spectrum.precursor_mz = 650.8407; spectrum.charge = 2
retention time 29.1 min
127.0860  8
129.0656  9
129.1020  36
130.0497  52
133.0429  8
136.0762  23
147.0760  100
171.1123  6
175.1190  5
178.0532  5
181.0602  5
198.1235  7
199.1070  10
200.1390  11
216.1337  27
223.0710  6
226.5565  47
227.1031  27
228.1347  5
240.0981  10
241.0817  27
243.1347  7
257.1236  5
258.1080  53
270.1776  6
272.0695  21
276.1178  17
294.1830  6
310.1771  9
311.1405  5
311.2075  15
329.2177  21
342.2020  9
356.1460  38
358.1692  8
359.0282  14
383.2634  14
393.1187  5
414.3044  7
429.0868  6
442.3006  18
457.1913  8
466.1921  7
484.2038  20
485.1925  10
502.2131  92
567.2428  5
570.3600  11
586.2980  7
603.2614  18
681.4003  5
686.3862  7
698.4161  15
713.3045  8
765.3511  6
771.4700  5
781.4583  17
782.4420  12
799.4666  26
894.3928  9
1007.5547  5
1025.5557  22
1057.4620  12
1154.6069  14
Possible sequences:
- SKLIGAQTPEEQ - secure, 99%
Modified residues: none | Calculated mass: 1299.6670 Da | Explained intensity: 66% | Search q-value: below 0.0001 | Taxon: Fervidobacterium pennivorans | Termini: one end was not made by the enzyme | Stretches of unproven order: S1-K2, G5-A6, P9-E10
What each peak is: {"y1": 147.0760, "y2": 276.1178, "y4": 502.2131, "y5": 603.2614, "b2": 216.1337, "b3": 329.2177, "b4": 442.3006, "b6": 570.3600, "b7": 698.4161, "b8": 799.4666, "b10": 1025.5557, "b11": 1154.6069, "y1-H2O": 129.0656, "y1-NH3": 130.0497, "y2-H2O": 258.1080, "y4-H2O": 484.2038, "y6-H2O": 713.3045, "b2-H2O": 198.1235, "b2-NH3": 199.1070, "b3-H2O": 311.2075, "b8-H2O": 781.4583, "b8-NH3": 782.4420, "b10-H2O": 1007.5547, "a4": 414.3044, "a8": 771.4700, "int(IG)": 171.1123, "int(PE)": 227.1031, "int(GAQ)": 257.1236, "int(PEE)": 356.1460, "int(GAQT)": 358.1692, "int(TPEE)": 457.1913}

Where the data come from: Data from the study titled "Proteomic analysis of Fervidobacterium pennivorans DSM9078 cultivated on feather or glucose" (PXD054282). Species sampled: Fervidobacterium pennivorans DSM 9078. Sample details: strain: DSM 9078; genome: CP003260. The protein sample was treated with trypsin for digestion. Acquired on Orbitrap Exploris 480.